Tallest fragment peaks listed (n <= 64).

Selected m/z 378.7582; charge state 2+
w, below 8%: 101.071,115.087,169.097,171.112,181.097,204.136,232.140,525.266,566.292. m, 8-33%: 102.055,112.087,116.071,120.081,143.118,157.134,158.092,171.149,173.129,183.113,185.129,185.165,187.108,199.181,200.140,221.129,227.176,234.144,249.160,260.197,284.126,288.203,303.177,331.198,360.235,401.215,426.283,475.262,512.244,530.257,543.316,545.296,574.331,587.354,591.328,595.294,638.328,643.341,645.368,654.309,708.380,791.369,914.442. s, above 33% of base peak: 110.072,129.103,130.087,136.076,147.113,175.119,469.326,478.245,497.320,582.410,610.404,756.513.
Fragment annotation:
immonium R-17 112.087
y(1)-18 129.103
y(1)-17 130.087
y(1) 147.113
y(2) 260.197
b(4) 426.283
a(5) 469.326
b(5) 497.320
a(6) 582.410
b(6) 610.404
parent 756.513
Likeliest peptide: RGVLALK
Confidence in the match: 0.80
Next best: another sequence or form (0.20)

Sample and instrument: The biological source of the sample is Trypanosoma brucei. The protease used was trypsin. Spectra were acquired on Q Exactive. Note that fragments of known charge are reported as if singly charged.